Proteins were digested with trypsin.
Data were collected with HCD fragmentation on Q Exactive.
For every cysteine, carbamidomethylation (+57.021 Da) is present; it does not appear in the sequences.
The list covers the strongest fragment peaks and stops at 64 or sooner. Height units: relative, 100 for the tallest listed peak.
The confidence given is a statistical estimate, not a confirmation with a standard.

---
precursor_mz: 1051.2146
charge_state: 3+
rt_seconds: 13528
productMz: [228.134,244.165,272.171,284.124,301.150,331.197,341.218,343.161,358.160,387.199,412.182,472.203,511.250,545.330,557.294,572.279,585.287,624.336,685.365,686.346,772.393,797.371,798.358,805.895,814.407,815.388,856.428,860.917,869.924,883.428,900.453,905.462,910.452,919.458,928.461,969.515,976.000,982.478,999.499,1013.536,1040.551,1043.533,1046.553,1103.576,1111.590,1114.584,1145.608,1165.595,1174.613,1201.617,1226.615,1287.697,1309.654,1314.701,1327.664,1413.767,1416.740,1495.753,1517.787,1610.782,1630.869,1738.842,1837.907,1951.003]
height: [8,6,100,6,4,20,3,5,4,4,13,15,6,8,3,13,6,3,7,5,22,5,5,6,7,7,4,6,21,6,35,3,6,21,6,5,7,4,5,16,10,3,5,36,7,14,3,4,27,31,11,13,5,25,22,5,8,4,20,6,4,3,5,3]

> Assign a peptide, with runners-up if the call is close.
VGIASYGAHLAADTPADQVLSTIQSLNADPR
Confidence in the match: 90%
Other possibilities: none found

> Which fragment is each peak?
- 272.171: y2+
- 387.199: y3+
- 572.279: y5+
- 685.365: y6+
- 772.393: y7+
- 900.453: y8+
- 1013.536: y9+
- 1114.584: y10+
- 1201.617: y11+
- 1314.701: y12+
- 1413.767: y13+
- 341.218: b4+
- 856.428: b9+
- 969.515: b10+
- 1040.551: b11+
- 1111.590: b12+
- 1226.615: b13+
- 1327.664: b14+
- 1495.753: b16+
- 1610.782: b17+
- 805.895: b17++
- 1738.842: b18+
- 869.924: b18++
- 1837.907: b19+
- 919.458: b19++
- 1951.003: b20+
- 976.000: b20++
- 883.428: y8-NH3+
- 1309.654: b14-H2O+
- 860.917: b18-H2O++
- 910.452: b19-H2O++
- 284.124: int PAD
- 412.182: int PADQ
- 511.250: int PADQV
- 624.336: int PADQVL
Probably mixed in: NLDEITELAGCDLLTISPK [z=2] - b2+ 228.134, y2+ 244.165, y3+ 331.197, b3+ 343.161, b4+ 472.203, y5+ 545.330, b5+ 585.287, b8+ 928.461, b9+ 999.499, y9+ 1046.553, y10+ 1103.576, y11+ 1174.613, y12+ 1287.697, y13+ 1416.740, y14+ 1517.787, y15+ 1630.869